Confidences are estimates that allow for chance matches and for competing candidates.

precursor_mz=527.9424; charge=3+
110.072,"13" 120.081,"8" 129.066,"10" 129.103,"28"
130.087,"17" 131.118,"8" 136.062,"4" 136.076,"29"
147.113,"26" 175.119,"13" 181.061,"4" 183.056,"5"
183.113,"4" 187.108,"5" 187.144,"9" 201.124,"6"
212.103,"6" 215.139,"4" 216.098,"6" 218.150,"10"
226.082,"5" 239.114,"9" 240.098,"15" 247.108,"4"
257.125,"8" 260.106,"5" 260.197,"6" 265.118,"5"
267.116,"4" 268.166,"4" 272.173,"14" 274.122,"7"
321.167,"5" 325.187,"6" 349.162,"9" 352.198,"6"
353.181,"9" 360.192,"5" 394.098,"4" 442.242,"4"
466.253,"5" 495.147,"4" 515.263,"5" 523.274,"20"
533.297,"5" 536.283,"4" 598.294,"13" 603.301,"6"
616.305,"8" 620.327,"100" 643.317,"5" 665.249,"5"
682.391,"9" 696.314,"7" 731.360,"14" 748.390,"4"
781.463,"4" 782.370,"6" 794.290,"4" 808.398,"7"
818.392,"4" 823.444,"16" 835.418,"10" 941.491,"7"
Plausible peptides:
1) QQIYTLSQPGGHPR	secure, 99%
Modified residues: none
Chemical formula: C69H108N22O21
Error: -0.4 ppm
Intensity explained: 57%
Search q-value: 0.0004
Fragment ions:
immonium H	110.072
immonium Y	136.076
y1	175.119
internal LS-H2O	183.113
internal TL-CO	187.144
internal LS	201.124
internal PGG	212.103
internal TL	215.139
internal SQ	216.098
b2-H2O	239.114
b2-NH3	240.098
internal YT-H2O	247.108
b2	257.125
internal YT	265.118
y2	272.173
internal PGGH	349.162
b3-H2O	352.198
b3-NH3	353.181
y4	466.253
b4-H2O	515.263
y5	523.274
y11-NH3^2+	598.294
y6-NH3	603.301
b5-H2O	616.305
y6	620.327
y7-NH3	731.360
y7	748.390
y8-NH3	818.392
y8	835.418

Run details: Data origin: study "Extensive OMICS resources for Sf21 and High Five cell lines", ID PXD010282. Species in the dataset: Spodoptera frugiperda and Trichoplusia ni. The sample: strain: Sf21; material: cells; extract: tryptic peptides, high pH reversed-phase prefractionated; method: MaxQuant Andromeda peak list, HCD FTMS. enzyme=trypsin. Peaks come from MaxQuant's processed lists, in which most multiply charged fragments are given as 1+.